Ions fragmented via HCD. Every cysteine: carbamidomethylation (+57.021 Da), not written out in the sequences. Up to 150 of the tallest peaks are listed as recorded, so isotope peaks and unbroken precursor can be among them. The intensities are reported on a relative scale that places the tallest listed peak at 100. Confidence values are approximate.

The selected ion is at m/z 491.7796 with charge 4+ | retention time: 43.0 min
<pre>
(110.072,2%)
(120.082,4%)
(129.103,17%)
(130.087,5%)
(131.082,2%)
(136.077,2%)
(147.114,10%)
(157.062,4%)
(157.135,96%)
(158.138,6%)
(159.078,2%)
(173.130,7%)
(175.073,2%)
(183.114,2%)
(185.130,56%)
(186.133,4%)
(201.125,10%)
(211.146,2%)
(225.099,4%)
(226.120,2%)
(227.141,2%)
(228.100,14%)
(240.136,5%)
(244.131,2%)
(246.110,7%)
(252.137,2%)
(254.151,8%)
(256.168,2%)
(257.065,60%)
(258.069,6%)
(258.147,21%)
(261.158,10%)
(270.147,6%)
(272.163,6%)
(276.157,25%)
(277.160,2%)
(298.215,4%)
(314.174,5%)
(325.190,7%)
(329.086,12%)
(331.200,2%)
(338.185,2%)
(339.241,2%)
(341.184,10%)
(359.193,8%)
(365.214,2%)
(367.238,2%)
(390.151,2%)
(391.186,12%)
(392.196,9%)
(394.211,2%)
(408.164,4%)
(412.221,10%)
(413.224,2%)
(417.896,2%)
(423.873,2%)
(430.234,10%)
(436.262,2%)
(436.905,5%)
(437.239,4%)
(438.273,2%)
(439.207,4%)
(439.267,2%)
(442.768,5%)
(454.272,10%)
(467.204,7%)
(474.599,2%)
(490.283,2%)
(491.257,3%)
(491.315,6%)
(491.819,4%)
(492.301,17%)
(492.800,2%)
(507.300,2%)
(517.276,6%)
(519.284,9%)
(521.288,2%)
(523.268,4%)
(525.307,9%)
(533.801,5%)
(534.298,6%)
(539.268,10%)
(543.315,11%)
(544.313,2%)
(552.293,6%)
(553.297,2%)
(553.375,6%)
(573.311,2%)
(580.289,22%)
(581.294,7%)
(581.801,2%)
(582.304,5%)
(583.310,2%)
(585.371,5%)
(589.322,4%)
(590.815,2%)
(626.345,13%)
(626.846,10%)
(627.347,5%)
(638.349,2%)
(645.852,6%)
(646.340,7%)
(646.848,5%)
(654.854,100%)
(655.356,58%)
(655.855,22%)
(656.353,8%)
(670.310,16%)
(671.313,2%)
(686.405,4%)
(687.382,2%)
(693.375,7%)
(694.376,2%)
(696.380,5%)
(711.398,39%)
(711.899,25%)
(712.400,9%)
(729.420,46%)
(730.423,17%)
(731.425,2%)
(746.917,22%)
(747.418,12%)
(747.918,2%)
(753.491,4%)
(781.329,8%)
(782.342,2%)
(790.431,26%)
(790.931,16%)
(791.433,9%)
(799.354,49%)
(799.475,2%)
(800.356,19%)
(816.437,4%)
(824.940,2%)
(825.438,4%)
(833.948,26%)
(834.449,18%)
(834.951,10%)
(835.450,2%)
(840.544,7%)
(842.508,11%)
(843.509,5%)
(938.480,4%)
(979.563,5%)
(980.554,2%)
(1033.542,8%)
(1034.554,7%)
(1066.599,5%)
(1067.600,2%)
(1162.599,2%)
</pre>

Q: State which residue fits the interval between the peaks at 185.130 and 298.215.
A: The gap comes to 113.085. The residue that fits is leucine or isoleucine (L/I), residue mass 113.084.

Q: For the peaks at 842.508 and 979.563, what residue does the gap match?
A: Observed 137.055, residue mass 137.059, matched to histidine (H).

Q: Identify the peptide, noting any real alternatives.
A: LALSSALGGQSHLPIKDEK
ID confidence: very strong, 99%

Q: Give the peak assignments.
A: [(147.11, "y1"), (276.16, "y2"), (391.19, "y3"), (519.28, "y4"), (729.42, "y6"), (365.21, "y6++"), (842.51, "y7"), (979.56, "y8"), (1066.60, "y9"), (533.80, "y9++"), (626.35, "y11++"), (417.90, "y11+++"), (654.85, "y12++"), (436.91, "y12+++"), (711.40, "y13++"), (474.60, "y13+++"), (746.92, "y14++"), (790.43, "y15++"), (833.95, "y16++"), (185.13, "b2"), (298.22, "b3"), (543.32, "b6"), (525.31, "b16+++"), (129.10, "y1-H2O"), (130.09, "y1-NH3"), (258.15, "y2-H2O"), (589.32, "y10-NH3++"), (645.85, "y12-H2O++"), (646.34, "y12-NH3++"), (824.94, "y16-H2O++"), (825.44, "y16-NH3++"), (367.24, "b4-H2O"), (454.27, "b5-H2O"), (157.14, "a2"), (131.08, "internal-SA-CO"), (157.06, "internal-SS-H2O"), (159.08, "internal-SA"), (173.13, "internal-LS-CO"), (175.07, "internal-SS"), (183.11, "internal-LS-H2O"), (201.13, "internal-LS"), (211.15, "internal-LP"), (225.10, "internal-SH"), (228.10, "internal-SSA-H2O"), (244.13, "internal-KD"), (246.11, "internal-SSA"), (254.15, "internal-ALS-H2O"), (272.16, "internal-ALS"), (338.19, "internal-SHL"), (339.24, "internal-PIK"), (359.19, "internal-ALSS"), (583.31, "internal-PIKDE"), (110.07, "immonium H"), (158.14, "a2 isotope"), (186.13, "b2 isotope"), (277.16, "y2 isotope"), (437.24, "y12+++ isotope"), (534.30, "y9++ isotope"), (626.85, "y11++ isotope"), (627.35, "y11++ 2nd isotope"), (646.85, "y12-NH3++ isotope"), (655.36, "y12++ isotope"), (655.86, "y12++ 2nd isotope"), (656.35, "y12++ 3rd isotope"), (711.90, "y13++ isotope"), (712.40, "y13++ 2nd isotope"), (730.42, "y6 isotope"), (731.43, "y6 2nd isotope"), (747.42, "y14++ isotope"), (747.92, "y14++ 2nd isotope"), (790.93, "y15++ isotope"), (791.43, "y15++ 2nd isotope"), (834.45, "y16++ isotope"), (834.95, "y16++ 2nd isotope"), (835.45, "y16++ 3rd isotope"), (843.51, "y7 isotope"), (1067.60, "y9 isotope")]

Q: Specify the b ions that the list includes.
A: b2, b3, b6 and b16.